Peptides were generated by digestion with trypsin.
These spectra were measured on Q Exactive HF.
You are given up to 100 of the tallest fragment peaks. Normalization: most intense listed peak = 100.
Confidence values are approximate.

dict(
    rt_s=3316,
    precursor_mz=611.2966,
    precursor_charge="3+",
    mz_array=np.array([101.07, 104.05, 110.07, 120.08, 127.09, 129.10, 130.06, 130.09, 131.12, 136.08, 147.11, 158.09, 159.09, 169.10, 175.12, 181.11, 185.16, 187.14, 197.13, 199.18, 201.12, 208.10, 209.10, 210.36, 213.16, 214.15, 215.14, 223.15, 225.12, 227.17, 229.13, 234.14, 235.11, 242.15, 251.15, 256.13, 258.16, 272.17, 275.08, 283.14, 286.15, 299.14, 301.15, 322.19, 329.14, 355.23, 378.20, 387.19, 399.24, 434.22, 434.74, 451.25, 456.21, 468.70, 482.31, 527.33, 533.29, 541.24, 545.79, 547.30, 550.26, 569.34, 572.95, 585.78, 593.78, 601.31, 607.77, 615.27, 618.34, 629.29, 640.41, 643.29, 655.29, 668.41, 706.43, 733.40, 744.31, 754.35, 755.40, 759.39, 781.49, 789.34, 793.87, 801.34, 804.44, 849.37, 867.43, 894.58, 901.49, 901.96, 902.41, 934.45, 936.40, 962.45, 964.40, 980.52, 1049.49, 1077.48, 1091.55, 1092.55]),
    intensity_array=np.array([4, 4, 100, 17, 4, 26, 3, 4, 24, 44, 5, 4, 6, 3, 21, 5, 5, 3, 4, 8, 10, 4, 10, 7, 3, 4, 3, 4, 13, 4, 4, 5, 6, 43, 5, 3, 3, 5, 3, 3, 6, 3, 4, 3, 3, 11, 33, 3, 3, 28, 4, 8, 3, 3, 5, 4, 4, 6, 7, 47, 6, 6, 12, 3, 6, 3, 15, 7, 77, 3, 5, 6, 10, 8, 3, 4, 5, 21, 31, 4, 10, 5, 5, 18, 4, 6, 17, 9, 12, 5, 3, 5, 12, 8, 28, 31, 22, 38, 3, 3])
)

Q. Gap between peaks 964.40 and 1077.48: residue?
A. The step is 113.08; leucine or isoleucine (L/I) has residue mass 113.08 and matches it.

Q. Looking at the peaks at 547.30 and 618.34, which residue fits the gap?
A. The separation is 71.04, consistent with alanine (A) at residue mass 71.04.

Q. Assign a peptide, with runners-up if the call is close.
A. DIRDDEGYLHALGMAR - confident

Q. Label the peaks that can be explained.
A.
y1 175.12
y4 434.22
y5 547.30
y6 618.34
y7 755.40
y7 2+ 378.20
y8 2+ 434.74
y15 3+ 572.95
b5 615.27
b6 744.31
b7 801.34
b8 964.40
b9 1077.48
b10 2+ 607.77
b11 2+ 643.29
b14 2+ 793.87
y1-NH3 158.09
y2-NH3 229.13
y6-NH3 601.31
a2 201.12
a8 936.40
a9 1049.49
internal HA-CO 181.11
internal HA 209.10
internal LH-CO 223.15
internal ALG 242.15
internal LH 251.15
internal LHA 322.19
M immonium 104.05
H immonium 110.07
Y immonium 136.08